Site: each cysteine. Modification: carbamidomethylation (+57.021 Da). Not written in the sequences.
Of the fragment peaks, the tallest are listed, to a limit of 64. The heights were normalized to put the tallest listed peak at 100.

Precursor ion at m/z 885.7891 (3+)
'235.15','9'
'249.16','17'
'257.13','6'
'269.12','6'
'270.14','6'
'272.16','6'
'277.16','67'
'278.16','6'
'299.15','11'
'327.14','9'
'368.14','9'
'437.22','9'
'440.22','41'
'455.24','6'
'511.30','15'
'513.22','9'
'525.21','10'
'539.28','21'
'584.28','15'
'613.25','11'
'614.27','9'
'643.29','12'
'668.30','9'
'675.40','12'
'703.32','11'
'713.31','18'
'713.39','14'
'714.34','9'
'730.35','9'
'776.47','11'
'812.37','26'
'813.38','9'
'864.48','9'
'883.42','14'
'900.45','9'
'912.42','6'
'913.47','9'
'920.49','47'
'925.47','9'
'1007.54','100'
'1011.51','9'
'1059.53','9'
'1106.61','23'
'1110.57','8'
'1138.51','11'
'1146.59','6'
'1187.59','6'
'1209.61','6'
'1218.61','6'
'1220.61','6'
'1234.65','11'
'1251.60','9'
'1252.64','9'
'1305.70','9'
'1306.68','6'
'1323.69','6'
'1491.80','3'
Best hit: IYYVPTAGGAEEVAQVSGSTTNTVLK - fairly confident
Mods: none | Mass error: +0.6 ppm | Explained intensity: 47% | Bonds covered: 11 of 25 | From protein: Collagen alpha-1(XII) chain (LOC110498058, A0A8C7NZF2) | Position in protein: 1880-1905 | Order taken from the database: I1-Y2, P5-E12, G18-S19, T21-K26
Assigned peaks: a2 at 249.16; b2 at 277.16; b3 at 440.22; b4 at 539.28; y6 at 675.40; y7 at 776.47; y9 at 920.49; y10 at 1007.54; y11 at 1106.61; y12 at 1234.65; b12 at 1251.60; y13 at 1305.70

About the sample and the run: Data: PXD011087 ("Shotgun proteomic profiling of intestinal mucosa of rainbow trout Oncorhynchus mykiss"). The sample was obtained from Oncorhynchus mykiss. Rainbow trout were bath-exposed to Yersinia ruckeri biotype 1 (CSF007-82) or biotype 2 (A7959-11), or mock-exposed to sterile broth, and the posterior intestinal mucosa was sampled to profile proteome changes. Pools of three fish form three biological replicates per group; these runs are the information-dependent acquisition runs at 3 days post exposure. The sample: material: posterior intestinal mucosa; treatment: mock exposure (sterile tryptic soya broth); time: 3 days post exposure; extract: FASP tryptic digest. Peptides were generated by digestion with trypsin. Spectra were acquired on TripleTOF 5600.